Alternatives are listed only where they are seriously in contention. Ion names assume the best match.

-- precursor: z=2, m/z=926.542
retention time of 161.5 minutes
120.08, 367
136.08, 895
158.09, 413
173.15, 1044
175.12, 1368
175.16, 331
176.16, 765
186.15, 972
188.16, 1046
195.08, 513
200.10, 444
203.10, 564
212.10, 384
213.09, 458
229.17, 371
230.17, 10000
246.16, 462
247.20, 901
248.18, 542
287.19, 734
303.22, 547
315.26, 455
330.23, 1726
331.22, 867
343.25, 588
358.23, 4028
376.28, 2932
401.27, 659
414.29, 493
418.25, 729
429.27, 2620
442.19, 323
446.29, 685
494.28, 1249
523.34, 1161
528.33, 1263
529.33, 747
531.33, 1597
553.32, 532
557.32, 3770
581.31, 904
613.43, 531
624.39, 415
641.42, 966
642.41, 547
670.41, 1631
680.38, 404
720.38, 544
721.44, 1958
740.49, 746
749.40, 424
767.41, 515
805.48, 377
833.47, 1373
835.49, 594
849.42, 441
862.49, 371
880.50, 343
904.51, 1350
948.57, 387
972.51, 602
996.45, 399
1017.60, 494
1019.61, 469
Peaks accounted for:
m/z 120.08: F immonium
m/z 136.08: Y immonium
m/z 200.10: int(AQ)
m/z 212.10: int(NP)
m/z 230.17: cleaved tag
m/z 330.23: a1
m/z 358.23: b1
m/z 376.28: y1
m/z 401.27: a2
m/z 429.27: b2
m/z 523.34: y2
m/z 529.33: a3
m/z 557.32: b3
m/z 624.39: y3
m/z 642.41: a4
m/z 670.41: b4
m/z 721.44: y4
m/z 805.48: a5
m/z 833.47: b5
m/z 835.49: y5
m/z 904.51: b6
m/z 948.57: y6
m/z 1017.60: b7
m/z 1019.61: y7
Ranking:
- (+229.16)-QAQLYAINPTFK(+229.16), 99%
Mods: a TMT 6/10/11-plex tag on the N-terminus and a TMT 6/10/11-plex tag on K12 | Calculated mass: 1851.0660 Da | Explained intensity: 59% | Neutral mass: 1851.069 Da | Residues whose order the peaks leave open: none

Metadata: In terms of species, the sample is from Emiliania huxleyi. Digestion was done with trypsin. Instrument and fragmentation method: Q Exactive HF, HCD.